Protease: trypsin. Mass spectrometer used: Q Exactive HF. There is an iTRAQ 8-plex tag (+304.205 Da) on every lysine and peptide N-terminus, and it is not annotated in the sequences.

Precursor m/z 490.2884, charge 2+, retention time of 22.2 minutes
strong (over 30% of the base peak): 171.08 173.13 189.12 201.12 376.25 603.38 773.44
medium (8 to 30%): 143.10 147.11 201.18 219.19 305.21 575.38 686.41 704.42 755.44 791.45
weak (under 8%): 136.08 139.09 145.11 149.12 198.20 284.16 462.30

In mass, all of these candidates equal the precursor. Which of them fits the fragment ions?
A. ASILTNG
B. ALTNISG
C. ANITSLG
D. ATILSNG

C, namely ANITSLG. Looking at matched b and y ions, we get 1 for A, 2 for B, 5 for C and 1 for D.

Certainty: 95%
Annotation: {"int SL-CO": 173.13, "y2": 189.12, "int SL": 201.12, "cleaved tag": 305.21, "b1": 376.25, "a2": 462.30, "a3": 575.38, "b3": 603.38, "b4-H2O": 686.41, "b4": 704.42, "b5-H2O": 773.44, "b5": 791.45}